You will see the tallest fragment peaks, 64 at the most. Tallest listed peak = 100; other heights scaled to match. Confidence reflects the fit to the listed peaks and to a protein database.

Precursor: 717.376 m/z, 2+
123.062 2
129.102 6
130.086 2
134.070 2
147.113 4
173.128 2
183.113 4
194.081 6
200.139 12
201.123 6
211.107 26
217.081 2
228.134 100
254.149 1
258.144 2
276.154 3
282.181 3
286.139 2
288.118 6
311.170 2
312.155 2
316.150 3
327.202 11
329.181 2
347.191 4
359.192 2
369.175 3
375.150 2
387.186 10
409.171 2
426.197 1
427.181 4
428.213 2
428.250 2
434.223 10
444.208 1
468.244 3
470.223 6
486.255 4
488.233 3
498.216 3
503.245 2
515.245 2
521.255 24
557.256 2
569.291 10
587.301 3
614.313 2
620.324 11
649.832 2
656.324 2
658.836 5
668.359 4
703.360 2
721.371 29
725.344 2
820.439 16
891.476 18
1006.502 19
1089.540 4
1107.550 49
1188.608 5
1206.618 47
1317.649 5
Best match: VQVTDAVTVSSAEK, near certain, 99%
Modifications: none
Formula: C60H104N16O24
Calculated mass: 1432.7409 Da
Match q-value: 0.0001
From protein: C2H2-type domain-containing protein (AXG93_2294s1380, A0A176WEI8)
Protein positions: 624-637
Observed mass: 1432.737 Da
Order not fixed by the main ion series: V1-Q2
Explained peaks: 129.102 is y1-H2O | 130.086 is y1-NH3 | 147.113 is y1 | 173.128 is int. VT-CO | 183.113 is int. VT-H2O | 200.139 is a2 | 201.123 is int. VT | 211.107 is b2-NH3 | 217.081 is int. TD | 228.134 is b2 | 258.144 is y2-H2O | 276.154 is y2 | 286.139 is int. DAV | 288.118 is int. TDA | 316.150 is int. VTD | 327.202 is b3 | 329.181 is y3-H2O | 347.191 is y3 | 375.150 is int. SSAE | 387.186 is int. VTDA | 428.250 is b4 | 434.223 is y4 | 444.208 is int. QVTD | 503.245 is y5-H2O | 521.255 is y5 | 614.313 is b6 | 620.324 is y6 | 658.836 is y13-H2O(2+) | 703.360 is y7-H2O | 721.371 is y7 | 820.439 is y8 | 891.476 is y9 | 1006.502 is y10 | 1089.540 is y11-H2O | 1107.550 is y11 | 1188.608 is y12-H2O | 1206.618 is y12 | 1317.649 is y13-NH3

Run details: organism=Marchantia polymorpha. The enzyme used for digestion was trypsin. These are HCD spectra acquired on Orbitrap Exploris 480.